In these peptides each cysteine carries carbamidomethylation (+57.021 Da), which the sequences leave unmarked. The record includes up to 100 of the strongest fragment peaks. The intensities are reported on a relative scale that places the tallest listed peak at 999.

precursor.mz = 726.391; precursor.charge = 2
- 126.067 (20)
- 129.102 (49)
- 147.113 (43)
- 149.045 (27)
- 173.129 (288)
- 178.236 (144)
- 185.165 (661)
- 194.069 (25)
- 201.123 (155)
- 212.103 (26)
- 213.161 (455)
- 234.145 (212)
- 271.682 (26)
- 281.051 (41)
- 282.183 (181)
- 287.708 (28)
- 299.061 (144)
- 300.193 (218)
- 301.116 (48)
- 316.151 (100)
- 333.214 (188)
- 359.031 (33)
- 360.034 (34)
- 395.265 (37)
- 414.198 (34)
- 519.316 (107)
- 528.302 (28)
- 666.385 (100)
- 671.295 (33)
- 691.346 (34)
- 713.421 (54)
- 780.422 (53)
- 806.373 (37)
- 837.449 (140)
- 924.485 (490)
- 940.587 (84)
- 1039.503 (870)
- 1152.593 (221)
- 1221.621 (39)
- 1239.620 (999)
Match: VLSLDSGNFSVVSK (prob. 0.99)
PTMs: none; Molecular formula: C64H106N16O22; Cleavages seen: 11 of 13; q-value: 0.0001; Order not fixed by the main ion series: V1-L2, S10-V11
Labelled peaks: 129.10 -> y1-H2O, 147.11 -> y1, 173.13 -> internal LS-CO, 185.17 -> a2, 201.12 -> internal LS, 213.16 -> b2, 234.15 -> y2, 282.18 -> b3-H2O, 300.19 -> b3, 316.15 -> internal SLD, 333.21 -> y3, 395.27 -> b4-H2O, 519.32 -> y5, 528.30 -> b5, 666.39 -> y6, 780.42 -> y7, 837.45 -> y8, 924.49 -> y9, 1039.50 -> y10, 1152.59 -> y11, 1221.62 -> y12-H2O, 1239.62 -> y12

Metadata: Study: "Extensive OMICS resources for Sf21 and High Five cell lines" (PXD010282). Species in the dataset: Spodoptera frugiperda and Trichoplusia ni. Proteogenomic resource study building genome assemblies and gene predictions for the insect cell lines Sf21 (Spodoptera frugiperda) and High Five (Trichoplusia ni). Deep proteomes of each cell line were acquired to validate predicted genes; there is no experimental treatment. The sample: strain: High Five; material: cells; extract: tryptic peptides, high pH reversed-phase prefractionated; method: MaxQuant Andromeda peak list, HCD FTMS. Digestion enzyme: trypsin. The peak lists were processed by MaxQuant, which moves fragments of known charge to their 1+ m/z.